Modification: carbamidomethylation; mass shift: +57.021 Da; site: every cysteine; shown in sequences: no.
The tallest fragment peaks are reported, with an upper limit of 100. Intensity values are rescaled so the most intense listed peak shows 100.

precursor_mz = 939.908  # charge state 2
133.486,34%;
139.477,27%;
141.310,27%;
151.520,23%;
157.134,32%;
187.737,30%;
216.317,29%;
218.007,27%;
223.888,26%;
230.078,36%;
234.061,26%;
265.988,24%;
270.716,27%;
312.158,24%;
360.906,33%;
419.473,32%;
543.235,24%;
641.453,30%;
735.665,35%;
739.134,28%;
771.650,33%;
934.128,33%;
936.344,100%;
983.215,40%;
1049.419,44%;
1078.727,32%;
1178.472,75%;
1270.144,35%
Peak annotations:
936.344,y_8
1049.419,y_9 +I
1178.472,y_10 +E
157.134,a_2
Ranking:
1. LASTDNVEIADDDDEEK	60%
2. something else	40%
Measured neutral mass: 1877.801 Da

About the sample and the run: Source organism: Sparus aurata. Recorded for this sample: material: liver; trial: overcrowding; time: 54 days. Enzyme used for proteolysis: trypsin. MS instrument: Q Exactive.